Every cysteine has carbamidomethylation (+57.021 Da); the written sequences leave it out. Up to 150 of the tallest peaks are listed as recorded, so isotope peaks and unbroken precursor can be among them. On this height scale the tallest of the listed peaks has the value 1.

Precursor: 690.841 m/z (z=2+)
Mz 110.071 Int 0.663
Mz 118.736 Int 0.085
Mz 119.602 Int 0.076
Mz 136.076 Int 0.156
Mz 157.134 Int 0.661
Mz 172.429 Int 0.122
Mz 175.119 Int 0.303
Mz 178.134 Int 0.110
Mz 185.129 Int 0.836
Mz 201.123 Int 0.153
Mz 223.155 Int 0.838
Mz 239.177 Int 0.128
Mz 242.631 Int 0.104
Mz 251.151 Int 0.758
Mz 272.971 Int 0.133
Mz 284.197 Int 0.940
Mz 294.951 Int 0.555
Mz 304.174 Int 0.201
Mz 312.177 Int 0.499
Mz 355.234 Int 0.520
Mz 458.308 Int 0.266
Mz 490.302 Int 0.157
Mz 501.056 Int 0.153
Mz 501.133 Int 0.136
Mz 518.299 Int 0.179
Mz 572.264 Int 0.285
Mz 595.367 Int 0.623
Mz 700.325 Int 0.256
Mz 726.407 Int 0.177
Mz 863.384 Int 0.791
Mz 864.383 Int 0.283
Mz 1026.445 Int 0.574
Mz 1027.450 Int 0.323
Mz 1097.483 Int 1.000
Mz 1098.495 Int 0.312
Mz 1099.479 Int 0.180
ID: ALVAYYQMEHR, 99%
PTMs: none
Formula: C62H93N17O17S
Theoretical neutral mass: 1379.6656 Da
Explained intensity: 65%
Protein: NCK-interacting protein with SH3 domain (NCKIPSD, Q9NZQ3)
Protein positions: 443-453
Organism: Homo sapiens
Observed mass: 1379.667 Da
Order not shown by the fragments: A1-L2, M8-E9
Identified fragments: 175.119: y1, 312.177: y2, 572.264: y4, 700.325: y5, 863.384: y6, 1026.445: y7, 1097.483: y8, 185.129: b2, 284.197: b3, 355.234: b4, 518.299: b5, 157.134: a2, 490.302: a5, 110.071: immonium H, 136.076: immonium Y, 864.383: y6 M+1, 1027.450: y7 M+1, 1098.495: y8 M+1

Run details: Species: Homo sapiens. Fragmentation = HCD.